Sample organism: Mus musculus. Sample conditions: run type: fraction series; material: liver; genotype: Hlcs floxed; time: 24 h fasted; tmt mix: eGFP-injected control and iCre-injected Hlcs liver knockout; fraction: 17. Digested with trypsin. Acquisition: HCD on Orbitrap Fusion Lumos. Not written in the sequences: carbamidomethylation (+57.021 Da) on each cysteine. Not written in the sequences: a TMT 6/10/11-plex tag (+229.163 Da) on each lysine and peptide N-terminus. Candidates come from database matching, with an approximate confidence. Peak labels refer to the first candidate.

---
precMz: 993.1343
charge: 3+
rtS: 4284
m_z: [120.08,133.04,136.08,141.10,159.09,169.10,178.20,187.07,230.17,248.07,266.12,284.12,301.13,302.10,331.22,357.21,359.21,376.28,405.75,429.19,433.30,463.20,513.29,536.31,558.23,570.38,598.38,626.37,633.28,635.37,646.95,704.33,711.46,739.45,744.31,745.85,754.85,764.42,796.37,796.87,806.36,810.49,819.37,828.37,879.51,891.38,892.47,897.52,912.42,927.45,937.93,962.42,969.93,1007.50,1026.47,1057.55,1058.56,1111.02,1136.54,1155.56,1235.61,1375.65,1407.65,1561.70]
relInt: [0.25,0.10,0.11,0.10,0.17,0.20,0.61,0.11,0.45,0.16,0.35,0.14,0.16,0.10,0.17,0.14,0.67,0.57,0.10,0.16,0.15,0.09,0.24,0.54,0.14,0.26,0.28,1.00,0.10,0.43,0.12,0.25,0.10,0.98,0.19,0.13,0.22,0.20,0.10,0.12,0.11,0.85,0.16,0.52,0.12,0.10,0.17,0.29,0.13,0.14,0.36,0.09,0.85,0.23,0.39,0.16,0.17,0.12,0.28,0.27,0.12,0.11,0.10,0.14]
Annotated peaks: y4 357.21; b1 359.21; b3 513.29; b4 626.37; b5 739.45; b6 810.49; b7 897.52; b8 1057.55; b7-H2O 879.51; a1 331.22; a4 598.38; a5 711.46; DGE internal 302.10; YHQ internal 429.19; FWE internal 463.20; EYHQ internal 558.23; imm(F) 120.08; imm(C(cam)) 133.04; imm(Y) 136.08; imm(W) 159.09; whole tag 230.17; b8+i 1058.56
ID: EPGLLASCSDDGEVAFWEYHQPAGL (90%)
Mods: only the fixed ones | Theoretical neutral mass: 2976.3803 Da | Precursor mass error: +0.3 ppm | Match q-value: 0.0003 | Protein match: Probable cytosolic iron-sulfur protein assembly protein CIAO1 (Ciao1, Q99KN2) | Order not fixed by the main ion series: P2-G3, S9-Q21, P22-L25